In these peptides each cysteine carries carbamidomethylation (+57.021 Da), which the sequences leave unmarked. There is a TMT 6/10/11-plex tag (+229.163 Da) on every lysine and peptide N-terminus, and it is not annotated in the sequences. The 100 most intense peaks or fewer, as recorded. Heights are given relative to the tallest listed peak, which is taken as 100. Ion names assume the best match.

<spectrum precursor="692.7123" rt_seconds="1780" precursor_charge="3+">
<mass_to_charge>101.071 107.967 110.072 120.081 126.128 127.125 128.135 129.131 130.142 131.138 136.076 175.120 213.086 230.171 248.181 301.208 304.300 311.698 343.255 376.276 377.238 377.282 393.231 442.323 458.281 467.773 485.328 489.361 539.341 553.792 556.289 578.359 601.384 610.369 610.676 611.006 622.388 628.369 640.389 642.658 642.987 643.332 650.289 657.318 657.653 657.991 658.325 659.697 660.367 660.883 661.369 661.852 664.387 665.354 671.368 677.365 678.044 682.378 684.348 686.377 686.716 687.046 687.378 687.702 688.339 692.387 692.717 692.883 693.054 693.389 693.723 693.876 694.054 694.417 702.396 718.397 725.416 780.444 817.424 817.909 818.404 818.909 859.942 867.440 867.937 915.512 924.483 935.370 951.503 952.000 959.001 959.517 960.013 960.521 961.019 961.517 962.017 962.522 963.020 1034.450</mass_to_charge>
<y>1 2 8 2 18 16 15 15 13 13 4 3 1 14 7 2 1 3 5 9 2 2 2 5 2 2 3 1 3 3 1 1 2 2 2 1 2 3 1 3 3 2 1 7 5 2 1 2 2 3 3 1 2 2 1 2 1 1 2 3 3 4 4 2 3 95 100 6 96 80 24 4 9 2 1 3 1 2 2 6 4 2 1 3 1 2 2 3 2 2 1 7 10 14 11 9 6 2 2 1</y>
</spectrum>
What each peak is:
m/z 376.276: y1
m/z 665.354: y3
m/z 467.773: y5++
m/z 553.792: y7++
m/z 817.909: y12++
m/z 867.440: y13++
m/z 343.255: b1
m/z 442.323: b2
m/z 101.071: Imm-Q
m/z 230.171: cleaved tag
m/z 126.128: reporter ion
m/z 127.125: reporter ion
m/z 128.135: reporter ion
m/z 129.131: reporter ion
m/z 130.142: reporter ion
m/z 131.138: reporter ion
m/z 377.282: y1 isotope
m/z 818.404: y12++ isotope
m/z 818.909: y12++ 2nd isotope
m/z 867.937: y13++ isotope
Ranking:
1. LVPSSQEGDRLCEK, 99%
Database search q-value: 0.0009

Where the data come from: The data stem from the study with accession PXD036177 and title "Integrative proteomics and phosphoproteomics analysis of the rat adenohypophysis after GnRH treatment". The sample material stems from Rattus norvegicus. The sample: material: adenohypophysis; multiplexed conditions: negative control and GnRH (gonadorelin) treated. Proteins were cut into peptides with trypsin. Mass spectrometer: Q Exactive HF. Fragmentation method: HCD.